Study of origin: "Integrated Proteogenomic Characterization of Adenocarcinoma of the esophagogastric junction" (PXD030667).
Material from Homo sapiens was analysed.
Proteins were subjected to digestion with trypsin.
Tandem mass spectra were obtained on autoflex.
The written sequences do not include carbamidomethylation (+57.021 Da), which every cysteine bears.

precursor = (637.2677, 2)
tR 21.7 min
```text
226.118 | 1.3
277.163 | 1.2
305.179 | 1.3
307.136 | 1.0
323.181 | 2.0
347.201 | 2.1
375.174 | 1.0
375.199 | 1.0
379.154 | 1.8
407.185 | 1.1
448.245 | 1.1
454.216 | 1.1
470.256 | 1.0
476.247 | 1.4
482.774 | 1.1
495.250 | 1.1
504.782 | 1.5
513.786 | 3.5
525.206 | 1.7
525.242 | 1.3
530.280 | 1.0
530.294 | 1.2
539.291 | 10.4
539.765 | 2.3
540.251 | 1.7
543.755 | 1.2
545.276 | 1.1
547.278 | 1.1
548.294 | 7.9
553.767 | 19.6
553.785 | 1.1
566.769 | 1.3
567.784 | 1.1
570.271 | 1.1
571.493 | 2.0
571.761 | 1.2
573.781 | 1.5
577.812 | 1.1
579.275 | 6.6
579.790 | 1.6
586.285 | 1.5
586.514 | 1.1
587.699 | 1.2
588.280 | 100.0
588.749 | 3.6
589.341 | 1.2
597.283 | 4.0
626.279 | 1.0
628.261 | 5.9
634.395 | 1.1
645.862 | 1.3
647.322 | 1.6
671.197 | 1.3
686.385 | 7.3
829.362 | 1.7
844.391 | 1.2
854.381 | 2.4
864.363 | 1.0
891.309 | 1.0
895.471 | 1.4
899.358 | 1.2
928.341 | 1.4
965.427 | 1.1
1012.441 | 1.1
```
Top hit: S(+79.97)PRS(+79.97)PLEATR, 99%
Molecular formula: C46H82N16O22P2
Theoretical neutral mass: 1272.5265 Da
Bonds covered: 5 of 9
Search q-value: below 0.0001
Protein match: Zinc finger protein 592 (ZNF592, Q92610)
Protein positions: 331-340
Organism: Homo sapiens
Precursor neutral mass: 1272.521 Da
Order not shown by the fragments: P2-S4, A8-R10
Interpreted peaks: y3 = 347.201 | y4 = 476.247 | y5 = 589.341 | y6 = 686.385 | y9++ = 553.767 | y9-H3PO4++ = 504.782 | b3-H3PO4 = 323.181 | b7-H3PO4 = 829.362 | prec-H3PO4++ = 588.280 | prec-H2O++ = 628.261